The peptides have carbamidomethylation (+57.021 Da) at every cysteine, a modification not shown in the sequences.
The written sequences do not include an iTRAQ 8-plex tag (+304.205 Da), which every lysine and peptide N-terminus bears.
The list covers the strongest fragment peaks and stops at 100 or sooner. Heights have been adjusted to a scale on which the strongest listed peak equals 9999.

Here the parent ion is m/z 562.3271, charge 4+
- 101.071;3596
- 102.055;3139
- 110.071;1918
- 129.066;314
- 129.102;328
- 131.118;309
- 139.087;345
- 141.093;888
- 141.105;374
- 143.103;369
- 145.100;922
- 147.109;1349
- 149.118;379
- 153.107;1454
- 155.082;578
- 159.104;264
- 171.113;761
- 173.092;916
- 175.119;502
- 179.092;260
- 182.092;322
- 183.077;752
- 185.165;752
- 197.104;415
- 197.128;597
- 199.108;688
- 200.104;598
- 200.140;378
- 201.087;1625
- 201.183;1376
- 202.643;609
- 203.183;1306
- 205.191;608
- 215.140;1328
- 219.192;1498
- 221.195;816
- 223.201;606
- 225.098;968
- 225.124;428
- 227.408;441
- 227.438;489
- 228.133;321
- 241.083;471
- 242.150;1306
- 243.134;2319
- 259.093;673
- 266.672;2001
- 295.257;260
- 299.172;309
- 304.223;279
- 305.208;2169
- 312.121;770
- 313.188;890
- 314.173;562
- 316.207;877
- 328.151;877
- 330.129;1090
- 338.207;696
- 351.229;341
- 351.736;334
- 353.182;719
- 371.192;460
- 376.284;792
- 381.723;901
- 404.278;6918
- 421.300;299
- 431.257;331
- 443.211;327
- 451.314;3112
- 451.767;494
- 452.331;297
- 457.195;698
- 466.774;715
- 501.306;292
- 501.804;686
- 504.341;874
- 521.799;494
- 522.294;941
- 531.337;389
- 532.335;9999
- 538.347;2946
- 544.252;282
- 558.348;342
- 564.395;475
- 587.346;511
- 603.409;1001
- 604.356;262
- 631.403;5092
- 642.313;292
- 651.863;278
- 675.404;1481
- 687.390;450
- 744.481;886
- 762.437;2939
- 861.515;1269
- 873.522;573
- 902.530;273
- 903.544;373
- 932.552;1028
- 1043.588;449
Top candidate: VQVLEAELQAVSHSK
Confidence: 0.99
Modifications: only the fixed ones
Calculated mass: 2245.2892 Da
Error: -4.4 ppm
Intensity explained: 66%
Bonds covered: 13 of 14
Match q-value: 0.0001
Measured neutral mass: 2245.279 Da
Labelled peaks:
ion	m/z
imm Q	101.071
imm E	102.055
imm H	110.071
internal AV	171.113
internal EA-CO	173.092
internal EA-H2O	183.077
internal QV-CO	200.140
internal EA	201.087
internal LE-CO	215.140
internal SH	225.098
internal LE-H2O	225.124
internal QV	228.133
internal LQ	242.150
internal LE	243.134
internal QAV	299.172
internal LQA	313.188
internal EAE	330.129
y3++	338.207
internal ELQ-H2O	353.182
internal ELQ	371.192
a1+	376.284
y4++	381.723
b1+	404.278
y5++	431.257
internal LEAE	443.211
y1+	451.314
y6++	466.774
a2+	504.341
y7-H2O++	521.799
y7-NH3++	522.294
b2+	532.335
y2+	538.347
y8++	587.346
a3+	603.409
b3+	631.403
y9++	651.863
y3+	675.404
y10++	687.390
b4+	744.481
y4+	762.437
y5+	861.515
b5+	873.522
y6+	932.552
y7-NH3+	1043.588

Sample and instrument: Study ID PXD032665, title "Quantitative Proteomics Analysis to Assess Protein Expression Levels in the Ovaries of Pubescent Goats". Taxon: Capra hircus. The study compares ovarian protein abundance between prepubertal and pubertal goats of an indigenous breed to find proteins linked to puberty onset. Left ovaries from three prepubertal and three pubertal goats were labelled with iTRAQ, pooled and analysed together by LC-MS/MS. Experimental condition: strain: Anhui white goat; material: ovary; itraq mix: prepubertal and pubertal ovaries. The sample was digested using trypsin. Spectra were acquired on Q Exactive HF.